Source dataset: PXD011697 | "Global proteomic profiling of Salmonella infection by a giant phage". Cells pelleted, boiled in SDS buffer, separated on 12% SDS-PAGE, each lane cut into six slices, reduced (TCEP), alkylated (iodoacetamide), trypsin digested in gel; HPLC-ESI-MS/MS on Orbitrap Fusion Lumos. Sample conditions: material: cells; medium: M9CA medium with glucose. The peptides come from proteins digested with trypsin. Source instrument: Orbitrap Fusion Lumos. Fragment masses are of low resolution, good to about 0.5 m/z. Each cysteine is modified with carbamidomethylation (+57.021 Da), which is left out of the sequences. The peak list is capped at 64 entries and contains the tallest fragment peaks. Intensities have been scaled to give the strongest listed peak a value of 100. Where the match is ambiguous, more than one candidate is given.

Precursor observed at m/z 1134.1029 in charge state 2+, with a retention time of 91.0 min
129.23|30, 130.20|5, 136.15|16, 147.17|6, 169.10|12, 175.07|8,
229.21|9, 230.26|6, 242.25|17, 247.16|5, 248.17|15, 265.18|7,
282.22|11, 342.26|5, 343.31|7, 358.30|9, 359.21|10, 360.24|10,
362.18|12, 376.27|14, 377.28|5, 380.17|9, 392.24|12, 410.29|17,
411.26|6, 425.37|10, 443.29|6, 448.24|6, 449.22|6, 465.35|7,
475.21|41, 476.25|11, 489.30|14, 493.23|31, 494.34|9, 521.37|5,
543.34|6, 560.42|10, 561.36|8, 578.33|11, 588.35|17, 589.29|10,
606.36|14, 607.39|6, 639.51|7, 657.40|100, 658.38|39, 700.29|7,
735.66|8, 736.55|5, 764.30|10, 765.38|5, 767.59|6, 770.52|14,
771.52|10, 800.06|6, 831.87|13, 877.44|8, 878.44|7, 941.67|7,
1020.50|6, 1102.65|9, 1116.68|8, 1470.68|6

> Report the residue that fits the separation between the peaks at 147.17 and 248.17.
Delta = 101.00; match: threonine (T) (residue mass 101.05).

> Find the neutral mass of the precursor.
Multiplying (m/z − 1.00728) by 2 gives a neutral mass of 2266.191 Da.

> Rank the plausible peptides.
1) LDYTLKPM(ox)DFSGIIPALQTK, probability 99%

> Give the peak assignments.
129.23 [y1-H2O] | 136.15 [Imm-Y] | 147.17 [y1] | 229.21 [b2] | 248.17 [y2] | 358.30 [y3-H2O] | 359.21 [y3-NH3] | 376.27 [y3] | 392.24 [b3] | 465.35 [a4] | 475.21 [b4-H2O] | 476.25 [b4-H2O 13C] | 489.30 [y4] | 493.23 [b4] | 494.34 [b4 13C] | 543.34 [y5-NH3] | 560.42 [y5] | 578.33 [a5] | 588.35 [b5-H2O] | 606.36 [b5] | 607.39 [b5 13C] | 639.51 [y6-H2O] | 657.40 [y6] | 658.38 [y6 13C] | 767.59 [y14(2+)] | 770.52 [y7]

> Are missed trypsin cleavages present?
Zero.

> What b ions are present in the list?
b2, b3, b4 and b5.

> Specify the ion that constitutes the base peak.
Peak m/z 657.40 -> y6: the last 6 residues (PALQTK), charge 1+.

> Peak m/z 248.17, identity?
The signal at m/z 248.17 corresponds to y2, namely the last 2 residues (TK), charge 1+.